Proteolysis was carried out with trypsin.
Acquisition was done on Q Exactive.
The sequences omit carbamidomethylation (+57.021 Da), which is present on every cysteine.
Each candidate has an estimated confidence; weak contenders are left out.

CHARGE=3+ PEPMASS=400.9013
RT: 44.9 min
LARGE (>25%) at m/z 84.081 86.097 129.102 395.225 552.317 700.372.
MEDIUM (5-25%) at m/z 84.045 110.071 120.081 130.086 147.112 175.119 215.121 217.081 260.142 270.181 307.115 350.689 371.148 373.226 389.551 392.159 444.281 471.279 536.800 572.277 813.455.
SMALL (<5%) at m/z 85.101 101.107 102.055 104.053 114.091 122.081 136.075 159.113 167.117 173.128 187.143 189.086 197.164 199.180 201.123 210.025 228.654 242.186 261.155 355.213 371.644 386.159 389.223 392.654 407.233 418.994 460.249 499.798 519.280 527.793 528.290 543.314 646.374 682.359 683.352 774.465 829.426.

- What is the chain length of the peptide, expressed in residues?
  Length: 10 residues.

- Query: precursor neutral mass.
  Evaluating 3 × (m/z − 1.00728) gives 1199.682 Da.

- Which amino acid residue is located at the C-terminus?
  Lysine, symbol K.

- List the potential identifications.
  1. KMKLPGRENK (almost certain)

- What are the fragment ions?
  y1 = 147.112, y2 = 261.155, y6 = 700.372, y6^2 = 350.689, y7 = 813.455, y7^2 = 407.233, y8^2 = 471.279, y9^2 = 536.800, b2 = 260.142, b9^2 = 527.793, y1-H2O = 129.102, y1-NH3 = 130.086, y4-H2O = 528.290, y6-H2O = 682.359, b9-NH3^2 = 519.280, a1 = 101.107, prec-NH3^3 = 395.225, internal-MKL = 373.226, imm. E-H2O = 84.045, imm. K-NH3 = 84.081, imm. L/I = 86.097, imm. E = 102.055, imm. M = 104.053

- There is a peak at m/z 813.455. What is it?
  m/z 813.455 is assigned as y7, that is, the last 7 residues (LPGRENK), charge 1+.

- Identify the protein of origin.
  Large ribosomal subunit protein eL18 (RPL18, Q07020, Homo sapiens), residues 69 to 78 (not unique: other genes encoding it, 1).

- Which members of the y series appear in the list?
  y1, y2, y6, y7, y8 and y9.